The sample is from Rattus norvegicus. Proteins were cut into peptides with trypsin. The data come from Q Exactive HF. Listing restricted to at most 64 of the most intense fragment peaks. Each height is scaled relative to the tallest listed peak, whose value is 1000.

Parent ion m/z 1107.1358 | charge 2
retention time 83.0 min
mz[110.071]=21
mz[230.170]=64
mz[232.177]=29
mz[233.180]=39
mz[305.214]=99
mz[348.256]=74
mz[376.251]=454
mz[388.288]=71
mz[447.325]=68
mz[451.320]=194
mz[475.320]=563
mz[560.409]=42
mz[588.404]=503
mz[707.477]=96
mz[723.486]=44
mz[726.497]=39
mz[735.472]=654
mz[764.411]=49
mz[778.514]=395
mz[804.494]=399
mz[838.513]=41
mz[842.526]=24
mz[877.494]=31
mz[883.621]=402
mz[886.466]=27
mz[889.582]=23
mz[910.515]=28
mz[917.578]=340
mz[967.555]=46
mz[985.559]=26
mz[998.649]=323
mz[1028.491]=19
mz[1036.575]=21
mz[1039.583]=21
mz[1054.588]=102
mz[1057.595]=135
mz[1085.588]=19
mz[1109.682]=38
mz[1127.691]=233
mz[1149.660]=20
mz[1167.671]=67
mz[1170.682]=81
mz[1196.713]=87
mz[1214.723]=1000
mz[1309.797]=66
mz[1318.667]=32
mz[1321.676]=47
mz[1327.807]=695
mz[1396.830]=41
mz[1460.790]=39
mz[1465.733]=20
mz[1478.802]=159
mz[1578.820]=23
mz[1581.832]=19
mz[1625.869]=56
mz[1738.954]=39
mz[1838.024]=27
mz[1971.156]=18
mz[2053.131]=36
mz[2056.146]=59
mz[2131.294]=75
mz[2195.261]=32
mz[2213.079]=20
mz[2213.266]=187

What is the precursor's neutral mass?
Applying (m/z − 1.00728) × 2 yields 2212.257 Da.

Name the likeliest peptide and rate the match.
(+304.21)-AVLFC(+47.98)LSEDK(+304.21)K(+304.21) (confidence 0.90)

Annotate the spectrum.
1214.723 is y5; 1327.807 is y6; 735.472 is b4; 475.320 is b2; 588.404 is b3; 376.251 is b1; 883.621 is y2; 998.649 is y3; 1127.691 is y4; 451.320 is y1; 2213.266 is precursor; 1478.802 is y7; 305.214 is tag ion; 707.477 is a4; 1196.713 is y5-H2O; 348.256 is a1; 447.325 is a2; 1309.797 is y6-H2O; 1625.869 is y8; 764.411 is internal SEDK(+304.21); 560.409 is a3; 1738.954 is y9; 1460.790 is y7-H2O; 1109.682 is y4-H2O; 910.515 is y10-H2O++; 1838.024 is y10; 886.466 is b5

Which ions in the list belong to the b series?
b1, b2, b3, b4 and b5.

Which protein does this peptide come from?
Cofilin-1 (Cfl1, P45592), residues 35 to 45; it is shared, with other genes numbering 1.